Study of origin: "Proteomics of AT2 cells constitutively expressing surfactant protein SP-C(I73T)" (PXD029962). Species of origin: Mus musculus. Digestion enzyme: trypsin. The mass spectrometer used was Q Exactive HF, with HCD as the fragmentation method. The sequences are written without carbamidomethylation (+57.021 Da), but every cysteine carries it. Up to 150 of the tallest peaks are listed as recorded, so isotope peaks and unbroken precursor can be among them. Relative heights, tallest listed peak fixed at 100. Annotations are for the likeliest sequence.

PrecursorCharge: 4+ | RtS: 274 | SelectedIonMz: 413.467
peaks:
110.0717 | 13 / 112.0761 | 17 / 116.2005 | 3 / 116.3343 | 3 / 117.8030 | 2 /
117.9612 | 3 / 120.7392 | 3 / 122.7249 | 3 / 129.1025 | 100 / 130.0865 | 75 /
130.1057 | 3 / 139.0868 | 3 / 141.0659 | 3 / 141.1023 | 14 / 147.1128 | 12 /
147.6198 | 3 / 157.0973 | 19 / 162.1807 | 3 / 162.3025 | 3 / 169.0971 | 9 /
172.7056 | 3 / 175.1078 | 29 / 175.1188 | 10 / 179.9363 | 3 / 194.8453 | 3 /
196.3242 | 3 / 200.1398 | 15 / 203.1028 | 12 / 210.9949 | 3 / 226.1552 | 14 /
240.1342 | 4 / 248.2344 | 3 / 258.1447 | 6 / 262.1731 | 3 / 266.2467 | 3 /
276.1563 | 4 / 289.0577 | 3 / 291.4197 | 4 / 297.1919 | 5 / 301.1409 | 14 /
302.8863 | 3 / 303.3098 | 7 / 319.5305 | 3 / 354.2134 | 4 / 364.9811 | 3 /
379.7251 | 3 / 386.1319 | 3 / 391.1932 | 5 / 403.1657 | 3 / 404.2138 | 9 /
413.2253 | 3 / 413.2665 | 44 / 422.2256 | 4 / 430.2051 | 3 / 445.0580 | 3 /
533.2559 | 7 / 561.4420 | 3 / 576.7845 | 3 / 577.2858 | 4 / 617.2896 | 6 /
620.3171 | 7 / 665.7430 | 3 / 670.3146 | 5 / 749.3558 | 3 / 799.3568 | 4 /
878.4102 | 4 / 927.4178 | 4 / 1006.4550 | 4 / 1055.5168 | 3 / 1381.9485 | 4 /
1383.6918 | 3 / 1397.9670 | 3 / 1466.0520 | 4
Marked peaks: {"110.0717": "immonium H", "129.1025": "y1-H2O", "130.0865": "y1-NH3", "130.1057": "y1-H2O isotope", "147.1128": "y1", "175.1078": "a2", "203.1028": "b2", "258.1447": "y2-H2O", "276.1563": "y2", "297.1919": "PAK internal", "354.2134": "PKQ internal", "404.2138": "y4", "533.2559": "y5", "576.7845": "y10++", "577.2858": "y10++ isotope", "620.3171": "PKQEH internal", "670.3146": "y6", "749.3558": "PKQEHE internal", "799.3568": "y7", "927.4178": "y8", "1055.5168": "y9"}
Interpretation: TTPAKPKQEHEGAEK
Match confidence: 0.99
Modified residues: none
Theoretical neutral mass: 1649.8373 Da
Backbone bonds with an ion: 10 of 14
Protein match: Cytospin-B (Specc1, Q5SXY1)
Protein positions: 148-162
Taxon: Mus musculus